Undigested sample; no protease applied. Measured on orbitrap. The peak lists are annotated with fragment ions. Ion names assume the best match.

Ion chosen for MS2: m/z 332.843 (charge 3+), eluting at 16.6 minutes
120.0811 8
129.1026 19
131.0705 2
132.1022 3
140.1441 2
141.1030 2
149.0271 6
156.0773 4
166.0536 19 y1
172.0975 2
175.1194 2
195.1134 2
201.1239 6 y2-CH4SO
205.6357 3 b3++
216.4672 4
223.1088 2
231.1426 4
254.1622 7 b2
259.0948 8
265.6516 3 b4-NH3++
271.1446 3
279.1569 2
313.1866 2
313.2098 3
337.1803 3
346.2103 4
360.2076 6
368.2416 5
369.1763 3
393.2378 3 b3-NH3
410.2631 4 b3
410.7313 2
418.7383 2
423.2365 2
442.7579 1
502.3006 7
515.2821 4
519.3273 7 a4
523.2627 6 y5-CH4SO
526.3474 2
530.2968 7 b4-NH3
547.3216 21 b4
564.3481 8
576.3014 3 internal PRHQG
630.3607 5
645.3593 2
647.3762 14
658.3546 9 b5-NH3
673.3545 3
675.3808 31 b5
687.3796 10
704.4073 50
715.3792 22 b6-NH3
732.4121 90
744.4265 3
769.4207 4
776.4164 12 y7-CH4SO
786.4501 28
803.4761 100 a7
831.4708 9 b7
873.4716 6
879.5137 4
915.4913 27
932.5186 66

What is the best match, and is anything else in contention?
#1 RPRHQGVM(ox), 0.99

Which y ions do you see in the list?
y1.